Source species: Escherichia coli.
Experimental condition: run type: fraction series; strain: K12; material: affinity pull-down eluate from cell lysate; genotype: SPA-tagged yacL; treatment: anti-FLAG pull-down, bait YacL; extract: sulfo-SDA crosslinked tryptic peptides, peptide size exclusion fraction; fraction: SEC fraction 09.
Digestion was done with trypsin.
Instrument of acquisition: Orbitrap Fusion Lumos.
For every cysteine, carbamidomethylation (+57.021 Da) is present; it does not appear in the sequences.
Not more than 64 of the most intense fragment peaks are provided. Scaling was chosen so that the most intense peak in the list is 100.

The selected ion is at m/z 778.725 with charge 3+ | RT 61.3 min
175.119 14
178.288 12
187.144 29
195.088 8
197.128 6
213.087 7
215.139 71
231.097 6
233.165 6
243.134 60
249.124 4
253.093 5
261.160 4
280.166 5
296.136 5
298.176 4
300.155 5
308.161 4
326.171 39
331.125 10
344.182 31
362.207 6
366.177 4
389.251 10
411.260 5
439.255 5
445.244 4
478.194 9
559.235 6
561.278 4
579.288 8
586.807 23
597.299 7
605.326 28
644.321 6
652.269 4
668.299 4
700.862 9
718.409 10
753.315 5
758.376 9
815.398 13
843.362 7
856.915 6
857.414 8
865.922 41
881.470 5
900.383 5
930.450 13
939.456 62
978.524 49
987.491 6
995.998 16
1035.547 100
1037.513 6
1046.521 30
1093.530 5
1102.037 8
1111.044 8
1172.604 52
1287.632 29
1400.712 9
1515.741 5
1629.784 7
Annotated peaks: 175.119: y1 | 195.088: internal HG | 213.087: internal ET-H2O | 215.139: a2 | 231.097: internal ET | 233.165: internal LF-CO | 243.134: b2 | 249.124: internal FT | 253.093: internal DH | 261.160: internal LF | 326.171: b3-H2O | 331.125: internal TND | 344.182: b3 | 362.207: internal TLF | 366.177: internal LDH | 389.251: y3 | 439.255: b4-H2O | 478.194: internal FTND | 586.807: y10 2+ | 605.326: y5 | 644.321: y11 2+ | 700.862: y12 2+ | 718.409: y6 | 758.376: y13 2+ | 815.398: y14 2+ | 856.915: b15-NH3 2+ | 857.414: y15-NH3 2+ | 865.922: y15 2+ | 881.470: y7 | 930.450: y16-H2O 2+ | 939.456: y16 2+ | 978.524: y8 | 987.491: y17-NH3 2+ | 995.998: y17 2+ | 1035.547: y9 | 1037.513: y18-H2O 2+ | 1046.521: y18 2+ | 1102.037: y19-H2O 2+ | 1111.044: y19 2+ | 1172.604: y10 | 1287.632: y11 | 1400.712: y12 | 1515.741: y13 | 1629.784: y14
Best hit: IETLFTNDLDHGPYISETLR
Confidence: very high, 99%
Not ruled out: n/a
Mods: none
Calculated monoisotopic mass: 2333.1539 Da
Explained intensity: 87%
From protein: DNA-directed RNA polymerase subunit beta (rpoB, P0A8V4)
Residues: 333-352
Precursor neutral mass: 2333.153 Da
Order not shown by the fragments: S16-E17, T18-L19